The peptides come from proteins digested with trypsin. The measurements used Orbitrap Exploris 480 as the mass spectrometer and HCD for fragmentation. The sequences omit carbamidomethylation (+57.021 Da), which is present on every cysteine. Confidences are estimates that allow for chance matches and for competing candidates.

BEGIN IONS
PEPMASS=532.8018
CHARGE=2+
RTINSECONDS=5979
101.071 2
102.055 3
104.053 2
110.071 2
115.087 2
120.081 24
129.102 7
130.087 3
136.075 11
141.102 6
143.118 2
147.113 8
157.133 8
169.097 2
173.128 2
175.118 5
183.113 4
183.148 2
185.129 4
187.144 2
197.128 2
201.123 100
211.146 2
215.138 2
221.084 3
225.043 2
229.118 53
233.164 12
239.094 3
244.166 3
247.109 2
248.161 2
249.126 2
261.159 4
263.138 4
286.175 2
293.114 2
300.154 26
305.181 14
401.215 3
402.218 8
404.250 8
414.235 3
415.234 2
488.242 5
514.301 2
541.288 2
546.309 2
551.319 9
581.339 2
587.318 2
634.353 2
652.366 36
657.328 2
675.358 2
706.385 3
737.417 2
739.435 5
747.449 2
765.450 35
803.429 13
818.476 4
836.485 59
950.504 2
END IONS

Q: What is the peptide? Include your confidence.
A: DLALTFVGTK
Conf.: 0.99

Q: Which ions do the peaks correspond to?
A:
- 147.113: y1 +K
- 248.161: y2 +T
- 305.181: y3 +G
- 404.250: y4 +V
- 551.319: y5 +F
- 652.366: y6 +T
- 765.450: y7 +L
- 836.485: y8 +A
- 229.118: b2 +DL
- 300.154: b3 +A
- 129.102: y1-H2O
- 130.087: y1-NH3
- 634.353: y6-H2O
- 818.476: y8-H2O
- 201.123: a2
- 157.133: int. LA-CO
- 185.129: int. LA
- 187.144: int. LT-CO
- 197.128: int. LT-H2O
- 215.138: int. LT
- 286.175: int. ALT
- 120.081: imm F

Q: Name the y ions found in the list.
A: y1, y2, y3, y4, y5, y6, y7 and y8.

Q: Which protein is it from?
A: Cell division protein homolog (ftsX, Q1MB65, Rhizobium johnstonii), residues 99 to 108; number of other genes with the same peptide: 14.

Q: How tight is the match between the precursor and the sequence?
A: The expected m/z is 532.8030, making the error -2.2 ppm.

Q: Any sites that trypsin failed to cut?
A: The peptide contains none.